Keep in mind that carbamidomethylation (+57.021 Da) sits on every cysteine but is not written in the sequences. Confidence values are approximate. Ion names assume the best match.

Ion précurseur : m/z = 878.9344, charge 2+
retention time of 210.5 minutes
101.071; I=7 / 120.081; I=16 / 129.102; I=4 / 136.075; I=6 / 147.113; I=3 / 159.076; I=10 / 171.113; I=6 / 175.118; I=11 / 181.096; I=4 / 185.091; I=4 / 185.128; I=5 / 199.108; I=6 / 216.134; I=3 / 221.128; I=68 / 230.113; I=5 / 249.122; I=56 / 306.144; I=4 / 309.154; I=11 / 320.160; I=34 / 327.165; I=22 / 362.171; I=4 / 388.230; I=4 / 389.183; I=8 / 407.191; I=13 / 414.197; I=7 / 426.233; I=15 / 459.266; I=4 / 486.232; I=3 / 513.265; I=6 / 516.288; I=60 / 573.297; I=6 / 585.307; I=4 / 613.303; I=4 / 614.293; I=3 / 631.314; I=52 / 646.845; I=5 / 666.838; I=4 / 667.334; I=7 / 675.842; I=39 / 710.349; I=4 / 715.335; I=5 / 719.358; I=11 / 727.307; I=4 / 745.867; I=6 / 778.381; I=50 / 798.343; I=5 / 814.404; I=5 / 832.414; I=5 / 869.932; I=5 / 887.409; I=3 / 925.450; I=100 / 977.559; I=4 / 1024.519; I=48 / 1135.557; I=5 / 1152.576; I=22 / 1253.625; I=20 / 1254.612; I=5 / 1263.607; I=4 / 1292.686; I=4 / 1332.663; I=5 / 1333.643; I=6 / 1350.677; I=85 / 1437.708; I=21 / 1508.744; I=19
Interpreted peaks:
ion	m/z
y(1)	175.118
y(3)	388.230
y(4)	459.266
y(5)	516.288
y(6)	631.314
y(7)	778.381
y(8)	925.450
y(9)	1024.519
y(10)	1152.576
y(11)	1253.625
y(12)	1350.677
y(12)++	675.842
y(13)	1437.708
y(13)++	719.358
y(14)	1508.744
b(2)	249.122
b(3)	320.160
b(4)	407.191
b(8)	832.414
y(6)-NH3	614.293
y(10)-NH3	1135.557
y(12)-H2O	1332.663
y(12)-NH3	1333.643
y(12)-H2O++	666.838
y(12)-NH3++	667.334
y(13)-H2O++	710.349
y(14)-H2O++	745.867
b(4)-H2O	389.183
b(5)-H2O	486.232
b(7)-H2O	715.335
b(8)-H2O	814.404
a(2)	221.128
p-H2O++	869.932
int. AS	159.076
int. PT-CO	171.113
int. PT-H2O	181.096
int. SP	185.091
int. PT	199.108
int. TQ	230.113
int. FAS	306.144
int. PTQ-H2O	309.154
int. PTQ	327.165
int. SPTQ	414.197
int. PTQV	426.233
imm(Q)	101.071
imm(F)	120.081
Peptide call: TFASPTQVFFN(deam)GANVR - confident
Modifications: deamidation on N11
Elemental formula: C80H117N21O24
Monoisotopic mass: 1755.8580 Da
Error: -2.2 ppm
Matched intensity: 92%
Backbone bonds with an ion: 13 of 15
Protein's organism: Homo sapiens
Residues whose order the peaks leave open: T1-F2, N14-V15

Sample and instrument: Sample origin: Homo sapiens. Experimental condition: fraction: 03. Note that fragmentation was by HCD.